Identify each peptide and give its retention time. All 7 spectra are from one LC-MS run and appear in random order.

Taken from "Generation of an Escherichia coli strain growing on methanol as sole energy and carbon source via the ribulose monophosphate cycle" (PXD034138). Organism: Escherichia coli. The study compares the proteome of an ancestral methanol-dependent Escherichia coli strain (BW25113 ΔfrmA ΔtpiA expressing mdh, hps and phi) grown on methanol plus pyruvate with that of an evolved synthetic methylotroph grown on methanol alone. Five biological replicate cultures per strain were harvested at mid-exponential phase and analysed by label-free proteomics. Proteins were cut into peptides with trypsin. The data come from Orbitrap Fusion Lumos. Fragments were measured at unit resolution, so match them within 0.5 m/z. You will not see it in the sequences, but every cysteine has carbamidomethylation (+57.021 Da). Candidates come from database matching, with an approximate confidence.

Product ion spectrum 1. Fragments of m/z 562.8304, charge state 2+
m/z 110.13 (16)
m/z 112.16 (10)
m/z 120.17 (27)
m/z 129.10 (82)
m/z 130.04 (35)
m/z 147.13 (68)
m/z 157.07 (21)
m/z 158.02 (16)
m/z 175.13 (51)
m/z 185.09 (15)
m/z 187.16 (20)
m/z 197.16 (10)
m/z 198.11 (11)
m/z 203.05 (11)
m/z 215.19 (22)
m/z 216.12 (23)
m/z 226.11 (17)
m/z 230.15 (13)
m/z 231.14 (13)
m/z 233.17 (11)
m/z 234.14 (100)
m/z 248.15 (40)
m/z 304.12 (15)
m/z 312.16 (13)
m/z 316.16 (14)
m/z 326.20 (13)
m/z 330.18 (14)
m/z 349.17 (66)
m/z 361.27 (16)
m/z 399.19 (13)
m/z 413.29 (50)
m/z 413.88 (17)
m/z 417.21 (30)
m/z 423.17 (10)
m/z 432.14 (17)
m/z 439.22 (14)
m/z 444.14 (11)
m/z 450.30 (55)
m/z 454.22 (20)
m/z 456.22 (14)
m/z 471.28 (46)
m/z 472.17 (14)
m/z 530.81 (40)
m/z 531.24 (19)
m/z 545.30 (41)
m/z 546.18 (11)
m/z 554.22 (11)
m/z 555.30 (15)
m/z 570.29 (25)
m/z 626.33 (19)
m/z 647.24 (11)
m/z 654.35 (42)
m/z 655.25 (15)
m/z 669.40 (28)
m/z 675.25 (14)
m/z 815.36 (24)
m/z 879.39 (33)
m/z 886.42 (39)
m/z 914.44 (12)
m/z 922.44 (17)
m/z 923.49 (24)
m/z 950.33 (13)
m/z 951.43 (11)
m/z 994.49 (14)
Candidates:
- LADRVVPQAR (prob. 99%)
Explained peaks: 175.13 y1, 471.28 y4, 570.29 y5, 669.40 y6, 413.29 y7^2+, 185.09 b2, 456.22 b4, 555.30 b5, 654.35 b6, 879.39 b8, 454.22 y4-17, 923.49 y8-17, 994.49 y9-17, 439.22 b4-17, 626.33 a6, 157.07 a2 or y1-18, 472.17 y4 isotope, 655.25 b6 isotope
Recorded at 33.9 min

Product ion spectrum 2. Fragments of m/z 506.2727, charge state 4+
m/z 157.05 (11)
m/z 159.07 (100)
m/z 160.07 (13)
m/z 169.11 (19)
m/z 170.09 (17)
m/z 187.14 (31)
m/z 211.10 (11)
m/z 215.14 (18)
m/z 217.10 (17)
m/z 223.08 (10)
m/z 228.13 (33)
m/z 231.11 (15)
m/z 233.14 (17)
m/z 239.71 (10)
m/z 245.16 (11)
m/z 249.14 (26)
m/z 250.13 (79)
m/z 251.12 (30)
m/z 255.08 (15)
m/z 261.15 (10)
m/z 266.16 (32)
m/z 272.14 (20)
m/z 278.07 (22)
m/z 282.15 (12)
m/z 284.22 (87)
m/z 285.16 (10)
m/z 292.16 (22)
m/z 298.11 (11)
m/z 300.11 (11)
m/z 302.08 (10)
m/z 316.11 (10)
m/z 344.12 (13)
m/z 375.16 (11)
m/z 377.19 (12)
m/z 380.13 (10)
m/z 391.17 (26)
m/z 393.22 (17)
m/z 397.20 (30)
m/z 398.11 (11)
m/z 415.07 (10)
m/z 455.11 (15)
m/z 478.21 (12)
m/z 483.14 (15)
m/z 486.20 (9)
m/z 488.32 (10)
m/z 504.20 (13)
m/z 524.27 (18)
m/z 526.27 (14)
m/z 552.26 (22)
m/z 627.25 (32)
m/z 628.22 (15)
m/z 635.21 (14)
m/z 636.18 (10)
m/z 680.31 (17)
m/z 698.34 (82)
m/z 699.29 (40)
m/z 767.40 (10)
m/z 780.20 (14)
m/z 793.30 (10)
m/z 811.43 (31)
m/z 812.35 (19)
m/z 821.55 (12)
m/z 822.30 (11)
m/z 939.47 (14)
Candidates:
- YKTIEWLNYIATELHK (prob. 99%)
Explained peaks: 284.22 y2, 397.20 y3, 526.27 y4, 627.25 y5, 698.34 y6, 811.43 y7, 292.16 b2, 393.22 b3, 635.21 b5, 266.16 y2-18, 680.31 y6-18, 375.16 b3-18, 159.07 immonium W, 398.11 y3 isotope, 628.22 y5 isotope, 699.29 y6 isotope, 812.35 y7 isotope
Recorded at 127.9 min

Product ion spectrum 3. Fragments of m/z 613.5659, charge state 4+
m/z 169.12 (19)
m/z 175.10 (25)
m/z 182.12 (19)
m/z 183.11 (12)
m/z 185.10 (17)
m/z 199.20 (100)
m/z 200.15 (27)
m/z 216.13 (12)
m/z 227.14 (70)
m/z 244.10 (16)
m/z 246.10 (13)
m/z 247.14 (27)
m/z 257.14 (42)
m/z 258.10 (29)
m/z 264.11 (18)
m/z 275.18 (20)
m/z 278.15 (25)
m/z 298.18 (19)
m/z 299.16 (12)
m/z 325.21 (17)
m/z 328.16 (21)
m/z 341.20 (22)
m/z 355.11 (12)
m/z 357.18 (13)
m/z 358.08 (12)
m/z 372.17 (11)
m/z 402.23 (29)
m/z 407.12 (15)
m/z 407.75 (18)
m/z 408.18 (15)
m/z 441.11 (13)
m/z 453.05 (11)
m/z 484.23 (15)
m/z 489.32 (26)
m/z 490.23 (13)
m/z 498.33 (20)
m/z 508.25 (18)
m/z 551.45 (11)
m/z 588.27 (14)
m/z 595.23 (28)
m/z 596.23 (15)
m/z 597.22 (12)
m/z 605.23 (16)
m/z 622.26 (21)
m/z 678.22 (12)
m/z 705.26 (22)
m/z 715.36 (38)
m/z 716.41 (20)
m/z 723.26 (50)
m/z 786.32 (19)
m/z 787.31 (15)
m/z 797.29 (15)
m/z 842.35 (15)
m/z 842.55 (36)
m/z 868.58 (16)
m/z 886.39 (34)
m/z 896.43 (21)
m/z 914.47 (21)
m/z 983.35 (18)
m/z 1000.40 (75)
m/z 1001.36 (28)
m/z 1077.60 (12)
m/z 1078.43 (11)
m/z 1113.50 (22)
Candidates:
- GAQYPAEHNVGHLYKAPETLQK (prob. 99%)
Explained peaks: 275.18 y2, 489.32 y4, 715.36 y6, 786.32 y7, 914.47 y8, 1077.60 y9, 257.14 b3, 588.27 b6, 402.23 b4-18, 622.26 b12-18^2+ or y16^3+, 716.41 y6 isotope
Recorded at 59.4 min

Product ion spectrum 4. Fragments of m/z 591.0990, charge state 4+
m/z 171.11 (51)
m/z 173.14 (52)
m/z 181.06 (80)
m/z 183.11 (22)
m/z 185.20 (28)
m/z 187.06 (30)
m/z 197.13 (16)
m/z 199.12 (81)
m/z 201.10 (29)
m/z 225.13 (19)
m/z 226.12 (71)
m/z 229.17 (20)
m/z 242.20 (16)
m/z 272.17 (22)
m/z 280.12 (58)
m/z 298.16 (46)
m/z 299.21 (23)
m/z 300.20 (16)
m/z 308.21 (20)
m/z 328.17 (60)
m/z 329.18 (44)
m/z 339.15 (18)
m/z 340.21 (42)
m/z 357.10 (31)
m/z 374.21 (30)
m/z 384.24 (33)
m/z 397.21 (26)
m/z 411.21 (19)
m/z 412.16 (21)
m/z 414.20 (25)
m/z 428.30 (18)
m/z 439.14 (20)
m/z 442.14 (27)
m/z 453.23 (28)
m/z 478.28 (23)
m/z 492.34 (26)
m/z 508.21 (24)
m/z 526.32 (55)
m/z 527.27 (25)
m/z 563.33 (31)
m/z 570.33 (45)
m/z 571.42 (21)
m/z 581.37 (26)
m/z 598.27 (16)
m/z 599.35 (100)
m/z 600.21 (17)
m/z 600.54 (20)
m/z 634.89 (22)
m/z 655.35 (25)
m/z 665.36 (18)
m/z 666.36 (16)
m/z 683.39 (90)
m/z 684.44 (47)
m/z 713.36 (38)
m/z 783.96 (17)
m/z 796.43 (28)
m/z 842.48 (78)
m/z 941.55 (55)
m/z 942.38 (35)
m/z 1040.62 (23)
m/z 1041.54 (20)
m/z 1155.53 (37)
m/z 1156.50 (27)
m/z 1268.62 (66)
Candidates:
- LKDGVGLLPTVLDVVENPKNLK (prob. 99%)
Explained peaks: 374.21 y3, 599.35 y5, 713.36 y6, 842.48 y7, 941.55 y8, 1040.62 y9, 1155.53 y10, 1268.62 y11, 634.89 y11^2+, 598.27 y16^3+, 242.20 b2, 357.10 b3, 414.20 b4, 570.33 b6, 683.39 b7, 796.43 b8, 581.37 y5-18, 225.13 b2-17, 339.15 b3-18, 340.21 b3-17, 397.21 b4-17, 665.36 b7-18, 655.35 a7, 571.42 b6 isotope, 600.21 y5 isotope, 942.38 y8 isotope, 1041.54 y9 isotope, 1156.50 y10 isotope
Recorded at 128.3 min

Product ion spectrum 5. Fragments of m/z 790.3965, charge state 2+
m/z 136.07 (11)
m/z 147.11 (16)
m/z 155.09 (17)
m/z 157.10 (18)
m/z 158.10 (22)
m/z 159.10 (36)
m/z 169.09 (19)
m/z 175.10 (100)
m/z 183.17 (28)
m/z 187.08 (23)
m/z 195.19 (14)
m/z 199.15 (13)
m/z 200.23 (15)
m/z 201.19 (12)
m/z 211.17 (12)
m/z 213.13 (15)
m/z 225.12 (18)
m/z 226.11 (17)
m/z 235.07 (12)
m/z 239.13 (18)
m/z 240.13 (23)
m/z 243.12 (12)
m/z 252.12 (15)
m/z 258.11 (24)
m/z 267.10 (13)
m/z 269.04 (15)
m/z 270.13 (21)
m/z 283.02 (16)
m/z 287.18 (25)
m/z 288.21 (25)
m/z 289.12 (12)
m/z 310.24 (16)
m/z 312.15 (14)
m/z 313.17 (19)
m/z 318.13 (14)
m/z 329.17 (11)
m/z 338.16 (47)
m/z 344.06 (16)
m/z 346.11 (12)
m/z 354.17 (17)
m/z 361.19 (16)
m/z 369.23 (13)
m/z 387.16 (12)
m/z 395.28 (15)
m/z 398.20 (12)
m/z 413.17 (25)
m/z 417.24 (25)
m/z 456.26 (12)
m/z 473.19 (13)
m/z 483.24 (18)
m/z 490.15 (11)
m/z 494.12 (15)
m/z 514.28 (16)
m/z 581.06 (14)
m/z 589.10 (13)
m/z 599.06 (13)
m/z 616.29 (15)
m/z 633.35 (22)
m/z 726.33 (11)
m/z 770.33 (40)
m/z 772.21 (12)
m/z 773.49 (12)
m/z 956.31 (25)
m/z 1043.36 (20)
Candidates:
- (pyro)-QLIAQSWHTDEIR (prob. 99%)
Explained peaks: 175.10 y1, 288.21 y2, 417.24 y3, 633.35 y5, 770.33 y6, 956.31 y7, 1043.36 y8, 225.12 b2, 338.16 b3, 157.10 y1-18, 158.10 y1-17, 270.13 y2-18, 514.28 y4-18, 616.29 y5-17, 310.24 a3, 159.10 immonium W
Recorded at 106.7 min

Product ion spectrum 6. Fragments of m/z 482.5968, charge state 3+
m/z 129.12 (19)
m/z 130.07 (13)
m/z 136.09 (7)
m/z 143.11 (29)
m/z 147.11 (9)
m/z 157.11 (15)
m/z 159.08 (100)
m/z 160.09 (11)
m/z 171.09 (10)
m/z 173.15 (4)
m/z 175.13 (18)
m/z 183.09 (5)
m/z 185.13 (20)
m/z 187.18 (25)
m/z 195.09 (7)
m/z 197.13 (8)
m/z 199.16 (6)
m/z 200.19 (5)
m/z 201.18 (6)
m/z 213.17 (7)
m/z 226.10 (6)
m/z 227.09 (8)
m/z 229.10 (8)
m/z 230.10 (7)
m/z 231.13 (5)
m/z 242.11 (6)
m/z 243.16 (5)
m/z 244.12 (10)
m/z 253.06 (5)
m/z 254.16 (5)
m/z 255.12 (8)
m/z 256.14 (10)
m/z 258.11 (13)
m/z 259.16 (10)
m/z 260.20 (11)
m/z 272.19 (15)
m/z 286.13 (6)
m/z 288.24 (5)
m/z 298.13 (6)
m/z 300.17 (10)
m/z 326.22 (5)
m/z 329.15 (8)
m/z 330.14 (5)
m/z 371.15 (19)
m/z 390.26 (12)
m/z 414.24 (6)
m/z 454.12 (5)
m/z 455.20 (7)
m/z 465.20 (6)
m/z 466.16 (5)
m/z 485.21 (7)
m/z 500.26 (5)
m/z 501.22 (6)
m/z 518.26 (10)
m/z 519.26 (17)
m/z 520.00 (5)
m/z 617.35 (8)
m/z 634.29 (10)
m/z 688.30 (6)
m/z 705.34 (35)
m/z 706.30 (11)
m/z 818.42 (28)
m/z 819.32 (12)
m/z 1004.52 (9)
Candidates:
- SVLAAWIADESKR (prob. 99%)
Explained peaks: 175.13 y1, 390.26 y3, 519.26 y4, 260.20 y4^2+, 634.29 y5, 705.34 y6, 818.42 y7, 1004.52 y8, 187.18 b2, 300.17 b3, 157.11 y1-18, 286.13 y2-17, 501.22 y4-18, 617.35 y5-17, 688.30 y6-17, 455.20 b9-18^2+, 272.19 a3, 414.24 a5, 371.15 b4 or b7^2+, 159.08 immonium W, 706.30 y6 isotope, 819.32 y7 isotope
Recorded at 106.2 min

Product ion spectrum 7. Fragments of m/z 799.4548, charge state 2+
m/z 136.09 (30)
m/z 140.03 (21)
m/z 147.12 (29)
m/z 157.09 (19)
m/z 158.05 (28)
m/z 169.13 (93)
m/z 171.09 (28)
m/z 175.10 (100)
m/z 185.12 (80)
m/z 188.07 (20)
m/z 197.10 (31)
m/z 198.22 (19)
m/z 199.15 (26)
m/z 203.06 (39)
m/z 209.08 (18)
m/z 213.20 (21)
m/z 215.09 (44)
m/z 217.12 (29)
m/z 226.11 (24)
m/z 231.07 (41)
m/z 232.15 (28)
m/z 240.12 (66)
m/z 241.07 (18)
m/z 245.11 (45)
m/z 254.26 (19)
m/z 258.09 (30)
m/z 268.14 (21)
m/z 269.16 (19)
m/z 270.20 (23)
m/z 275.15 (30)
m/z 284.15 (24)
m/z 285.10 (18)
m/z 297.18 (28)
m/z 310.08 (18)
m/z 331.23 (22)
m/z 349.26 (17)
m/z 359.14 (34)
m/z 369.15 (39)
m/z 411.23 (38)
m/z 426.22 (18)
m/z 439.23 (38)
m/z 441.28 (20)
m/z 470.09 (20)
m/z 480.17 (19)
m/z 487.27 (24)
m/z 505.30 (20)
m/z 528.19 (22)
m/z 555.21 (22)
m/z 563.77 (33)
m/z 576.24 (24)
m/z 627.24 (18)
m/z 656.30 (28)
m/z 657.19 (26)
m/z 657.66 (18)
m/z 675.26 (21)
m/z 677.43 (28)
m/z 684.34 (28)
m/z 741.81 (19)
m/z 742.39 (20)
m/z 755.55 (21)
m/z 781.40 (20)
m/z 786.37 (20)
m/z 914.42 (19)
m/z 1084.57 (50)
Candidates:
- DELRGLKENVIVGR (prob. 99%)
Explained peaks: 175.10 y1, 331.23 y3, 786.37 y7, 914.42 y8, 1084.57 y10, 677.43 y12^2+, 245.11 b2, 684.34 b6, 157.09 y1-18, 158.05 y1-17, 426.22 y4-18, 217.12 a2, 656.30 a6
Recorded at 71.4 min